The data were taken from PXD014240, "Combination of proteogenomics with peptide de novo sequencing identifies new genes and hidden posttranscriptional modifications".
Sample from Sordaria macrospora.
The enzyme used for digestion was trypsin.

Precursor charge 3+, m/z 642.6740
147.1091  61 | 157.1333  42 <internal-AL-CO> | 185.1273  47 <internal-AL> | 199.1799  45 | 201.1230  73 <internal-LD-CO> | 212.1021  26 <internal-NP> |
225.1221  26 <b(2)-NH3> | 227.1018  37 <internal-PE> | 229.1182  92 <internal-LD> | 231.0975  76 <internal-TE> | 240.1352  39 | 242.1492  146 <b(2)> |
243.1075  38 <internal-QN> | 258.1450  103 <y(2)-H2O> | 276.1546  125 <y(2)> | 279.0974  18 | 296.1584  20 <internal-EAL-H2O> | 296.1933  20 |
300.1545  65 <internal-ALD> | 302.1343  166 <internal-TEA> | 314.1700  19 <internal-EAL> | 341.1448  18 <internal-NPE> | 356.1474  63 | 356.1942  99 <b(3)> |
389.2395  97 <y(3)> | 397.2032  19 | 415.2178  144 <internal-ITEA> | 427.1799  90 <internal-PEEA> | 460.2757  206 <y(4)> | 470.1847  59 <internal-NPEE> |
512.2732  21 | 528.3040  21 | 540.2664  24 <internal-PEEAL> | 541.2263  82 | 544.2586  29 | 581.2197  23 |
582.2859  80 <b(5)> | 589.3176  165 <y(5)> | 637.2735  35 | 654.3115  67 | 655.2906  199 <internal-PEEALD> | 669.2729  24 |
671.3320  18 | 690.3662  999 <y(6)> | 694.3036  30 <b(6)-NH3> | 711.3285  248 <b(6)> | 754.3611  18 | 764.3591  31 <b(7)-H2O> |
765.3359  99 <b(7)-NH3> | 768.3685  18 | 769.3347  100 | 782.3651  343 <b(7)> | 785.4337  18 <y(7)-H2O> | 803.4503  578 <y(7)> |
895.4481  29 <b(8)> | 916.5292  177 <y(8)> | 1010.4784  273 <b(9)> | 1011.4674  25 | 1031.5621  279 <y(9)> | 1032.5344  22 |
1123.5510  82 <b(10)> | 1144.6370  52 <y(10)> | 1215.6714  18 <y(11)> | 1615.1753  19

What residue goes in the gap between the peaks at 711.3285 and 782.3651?
The gap amounts to 71.0366; the matching residue is alanine (A) at residue mass 71.0371.

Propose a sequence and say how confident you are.
IQNPEEALDLITEAIEK (0.99)

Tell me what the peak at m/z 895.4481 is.
m/z 895.4481, ion b(8), the first 8 residues (IQNPEEAL), charge 1+.

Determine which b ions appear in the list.
b2, b3, b5, b6, b7, b8, b9 and b10.

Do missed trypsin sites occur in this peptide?
Zero missed sites.

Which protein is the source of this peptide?
Enolase (SMACR_00379, A0A8S8ZQ61), residues 218 to 234.